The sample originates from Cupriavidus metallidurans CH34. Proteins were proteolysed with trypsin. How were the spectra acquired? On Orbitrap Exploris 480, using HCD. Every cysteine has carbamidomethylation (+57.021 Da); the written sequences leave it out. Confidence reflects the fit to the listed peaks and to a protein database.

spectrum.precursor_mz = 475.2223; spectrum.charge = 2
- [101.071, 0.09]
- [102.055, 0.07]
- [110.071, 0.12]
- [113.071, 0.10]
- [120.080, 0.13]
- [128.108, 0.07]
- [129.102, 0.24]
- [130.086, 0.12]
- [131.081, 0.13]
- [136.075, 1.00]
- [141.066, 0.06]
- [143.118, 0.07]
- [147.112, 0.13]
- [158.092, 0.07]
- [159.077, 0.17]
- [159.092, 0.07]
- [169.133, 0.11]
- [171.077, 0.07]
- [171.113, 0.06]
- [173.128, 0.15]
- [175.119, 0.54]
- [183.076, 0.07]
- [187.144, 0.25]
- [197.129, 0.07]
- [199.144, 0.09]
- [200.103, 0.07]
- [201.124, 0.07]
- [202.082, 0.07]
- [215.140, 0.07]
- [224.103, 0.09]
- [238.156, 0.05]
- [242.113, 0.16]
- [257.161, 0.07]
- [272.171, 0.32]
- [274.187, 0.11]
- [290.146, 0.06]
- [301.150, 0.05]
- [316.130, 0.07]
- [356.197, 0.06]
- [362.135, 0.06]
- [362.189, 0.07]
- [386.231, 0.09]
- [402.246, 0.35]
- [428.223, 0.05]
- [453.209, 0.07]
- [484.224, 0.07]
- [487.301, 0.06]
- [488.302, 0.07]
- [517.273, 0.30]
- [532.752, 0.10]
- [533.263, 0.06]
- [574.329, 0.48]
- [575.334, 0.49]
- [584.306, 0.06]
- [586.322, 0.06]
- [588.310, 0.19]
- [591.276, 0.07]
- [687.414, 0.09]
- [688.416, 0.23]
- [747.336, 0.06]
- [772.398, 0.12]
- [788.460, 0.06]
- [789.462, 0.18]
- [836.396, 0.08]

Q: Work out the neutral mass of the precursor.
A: Neutral mass: 948.430 Da; formula: (m/z − 1.00728) × 2.

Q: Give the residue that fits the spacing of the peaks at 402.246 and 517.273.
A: Delta = 115.027; match: aspartate (D) (residue mass 115.027).

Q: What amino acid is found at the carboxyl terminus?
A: Arginine [R].

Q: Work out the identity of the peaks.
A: Imm-Q 101.071 | Imm-Y 136.075 | y1-17 158.092 | a2 171.077 | y1 175.119 | y2-17 257.161 | y2 274.187 | b3 362.135 | y4 402.246 | y5 517.273 | y6 588.310

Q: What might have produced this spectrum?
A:
* (-17.03)-QSYADGAVR: 0.99
Further peaks fit a co-eluting peptide: ASTISNVVR (2+, m/z 473.77): b2 159.077 | y4 487.301 | y5 574.329 | y6 687.414 | y7 788.460